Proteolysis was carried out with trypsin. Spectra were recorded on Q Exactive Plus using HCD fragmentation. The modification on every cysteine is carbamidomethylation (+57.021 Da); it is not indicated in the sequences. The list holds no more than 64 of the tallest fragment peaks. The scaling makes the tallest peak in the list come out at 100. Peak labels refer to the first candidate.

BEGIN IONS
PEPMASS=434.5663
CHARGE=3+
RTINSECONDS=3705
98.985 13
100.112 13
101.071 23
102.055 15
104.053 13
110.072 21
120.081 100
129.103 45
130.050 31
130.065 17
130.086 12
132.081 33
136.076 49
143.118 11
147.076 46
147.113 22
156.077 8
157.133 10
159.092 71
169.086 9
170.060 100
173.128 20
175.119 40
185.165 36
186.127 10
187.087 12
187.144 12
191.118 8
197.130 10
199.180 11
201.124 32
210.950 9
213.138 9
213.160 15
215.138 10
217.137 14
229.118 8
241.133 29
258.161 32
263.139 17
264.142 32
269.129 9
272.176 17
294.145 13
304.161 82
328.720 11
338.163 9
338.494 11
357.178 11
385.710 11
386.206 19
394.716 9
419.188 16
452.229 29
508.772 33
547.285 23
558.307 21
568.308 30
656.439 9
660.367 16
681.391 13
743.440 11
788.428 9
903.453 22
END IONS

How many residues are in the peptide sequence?
10 residues.

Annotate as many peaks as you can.
175.119  y1
304.161  y2
419.188  y3
547.285  y4
660.367  y5
788.428  y6
394.716  y6²⁺
903.453  y7
452.229  y7²⁺
508.772  y8²⁺
558.307  y9²⁺
385.710  y6-H2O²⁺
386.206  y6-NH3²⁺
258.161  a2
357.178  internal LDQ
101.071  immonium Q
102.055  immonium E
159.092  immonium W

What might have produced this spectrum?
WVLDQLKDER
Probability: 0.99

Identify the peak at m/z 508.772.
The ion y8²⁺ accounts for m/z 508.772: the last 8 residues (LDQLKDER), charge 2+.

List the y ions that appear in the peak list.
y1, y2, y3, y4, y5, y6, y7, y8 and y9.

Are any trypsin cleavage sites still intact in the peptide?
The sequence shows 1: after K7.

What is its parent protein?
Elongation factor 1-alpha (TEF1, Q08046, Giardia intestinalis), residues 38 to 47; number of other genes with the same peptide: 1.